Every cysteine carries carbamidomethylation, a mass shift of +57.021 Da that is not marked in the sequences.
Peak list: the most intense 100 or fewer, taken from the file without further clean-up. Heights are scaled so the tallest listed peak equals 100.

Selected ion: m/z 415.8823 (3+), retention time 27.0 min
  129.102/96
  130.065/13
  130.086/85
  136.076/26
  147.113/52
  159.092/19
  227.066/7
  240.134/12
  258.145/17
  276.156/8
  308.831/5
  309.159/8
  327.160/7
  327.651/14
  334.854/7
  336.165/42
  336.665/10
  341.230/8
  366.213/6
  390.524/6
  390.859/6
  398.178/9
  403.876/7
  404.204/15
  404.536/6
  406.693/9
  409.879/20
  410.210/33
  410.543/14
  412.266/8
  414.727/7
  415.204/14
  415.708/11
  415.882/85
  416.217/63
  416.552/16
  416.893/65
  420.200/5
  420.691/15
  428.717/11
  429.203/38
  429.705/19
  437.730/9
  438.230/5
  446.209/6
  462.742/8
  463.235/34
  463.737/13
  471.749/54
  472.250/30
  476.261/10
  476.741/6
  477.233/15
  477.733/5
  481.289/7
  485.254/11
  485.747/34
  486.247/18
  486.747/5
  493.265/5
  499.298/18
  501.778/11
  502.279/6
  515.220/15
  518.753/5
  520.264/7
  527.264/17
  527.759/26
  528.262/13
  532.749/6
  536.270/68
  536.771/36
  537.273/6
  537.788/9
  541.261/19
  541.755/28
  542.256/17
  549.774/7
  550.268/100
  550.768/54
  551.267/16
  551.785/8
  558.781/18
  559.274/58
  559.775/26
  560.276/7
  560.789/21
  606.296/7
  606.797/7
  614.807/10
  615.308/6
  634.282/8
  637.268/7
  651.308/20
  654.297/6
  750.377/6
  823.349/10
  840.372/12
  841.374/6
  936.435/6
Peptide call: QDRDRWIEK 99%
PTMs: none; Formula: C53H84N18O17; Calculated mass: 1244.6262 Da; Error: -0.9 ppm; Intensity explained: 55%; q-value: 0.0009; Source protein: Structural maintenance of chromosomes protein (LOC113505843, A0A7E5WUG4); Location: 389-397; Organism: Trichoplusia ni; Measured neutral mass: 1244.625 Da; Residues the ladder does not order: Q1-D2, R3-D4
Peak labels:
y1-H2O 129.102
y1-NH3 130.086
y1 147.113
imm(W) 159.092
b2-NH3 227.066
y2-H2O 258.145
y2 276.156
b5-H2O++ 327.160
b5-NH3++ 327.651
y7+++ 334.854
b5++ 336.165
b5++ M+1 336.665
y5++ 366.213
precursor-H2O+++ 409.879
precursor-NH3+++ 410.210
precursor-NH3+++ M+1 410.543
precursor+++ 415.882
precursor+++ M+1 416.217
precursor+++ M+2 416.552
b6-H2O++ 420.200
b6-NH3++ 420.691
b6++ 429.203
b6++ M+1 429.705
b7-H2O++ 476.741
b7-NH3++ 477.233
b7-NH3++ M+1 477.733
b7++ 485.747
b7++ M+1 486.247
b7++ M+2 486.747
y7-NH3++ 493.265
y7++ 501.778
y7++ M+1 502.279
b4 515.220
b8-H2O++ 541.261
b8-NH3++ 541.755
b8-NH3++ M+1 542.256
b8++ 550.268
b8++ M+1 550.768
b8++ M+2 551.267
b5-NH3 654.297
b6-NH3 840.372
b6-NH3 M+1 841.374

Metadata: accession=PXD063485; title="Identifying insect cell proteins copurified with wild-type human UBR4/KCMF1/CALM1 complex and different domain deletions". Source organism: Trichoplusia ni. Sample details: strain: High Five cells; material: purified recombinant human UBR4/KCMF1/CALM1 complex with copurified insect proteins; extract: HisTrap affinity and size-exclusion purification. The digestion used trypsin. Instrument = Orbitrap Exploris 480; fragmentation = HCD.